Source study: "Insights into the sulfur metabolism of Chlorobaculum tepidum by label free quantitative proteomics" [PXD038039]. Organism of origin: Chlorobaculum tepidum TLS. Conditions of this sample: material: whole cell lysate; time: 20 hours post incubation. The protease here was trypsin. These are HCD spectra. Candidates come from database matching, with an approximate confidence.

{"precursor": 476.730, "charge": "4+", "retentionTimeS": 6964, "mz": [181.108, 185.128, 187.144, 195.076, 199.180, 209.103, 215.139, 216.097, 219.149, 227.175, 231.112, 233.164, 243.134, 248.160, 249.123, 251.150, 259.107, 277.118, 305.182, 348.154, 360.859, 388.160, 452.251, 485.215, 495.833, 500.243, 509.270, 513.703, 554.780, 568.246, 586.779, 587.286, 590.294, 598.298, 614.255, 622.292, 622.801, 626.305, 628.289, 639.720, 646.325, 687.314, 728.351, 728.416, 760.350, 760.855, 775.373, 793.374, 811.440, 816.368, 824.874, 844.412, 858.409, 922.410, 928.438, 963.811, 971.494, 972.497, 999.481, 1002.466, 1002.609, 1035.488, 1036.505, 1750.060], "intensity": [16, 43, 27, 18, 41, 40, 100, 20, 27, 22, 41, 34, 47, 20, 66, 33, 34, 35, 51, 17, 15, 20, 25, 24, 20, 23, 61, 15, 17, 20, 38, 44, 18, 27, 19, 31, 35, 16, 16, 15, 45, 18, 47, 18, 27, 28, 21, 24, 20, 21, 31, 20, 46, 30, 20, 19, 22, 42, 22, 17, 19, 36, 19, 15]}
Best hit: AALEFEAHLM(+15.99)EHGFGTK, near certain
Modifications: oxidation on M10
Formula: C85H126N22O26S
Calculated mass: 1902.8934 Da
Share of listed intensity explained: 38%
Backbone bonds with an ion: 12 of 16
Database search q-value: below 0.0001
Order not fixed by the main ion series: A1-L3, F5-E6, T16-K17
Explained peaks: y5 (509.270) | y3 (305.182) | y13-CH4SO²⁺ (728.351) | y8-CH4SO (858.409) | y6 (646.325) | y10²⁺ isotope (587.286) | y10²⁺ (586.779) | y9 (1035.488) | y11²⁺ (622.292) | y14²⁺ (824.874) | y8 (922.410) | y13²⁺ isotope (760.855) | y13²⁺ (760.350) | y4 (452.251) | int. FEAH (485.215) | y9-CH4SO (971.494) | y7 (775.373) | y14-NH3²⁺ (816.368) | y2 (248.160) | y11-CH4SO²⁺ (590.294) | int. FEA (348.154) | y10-CH4SO²⁺ (554.780)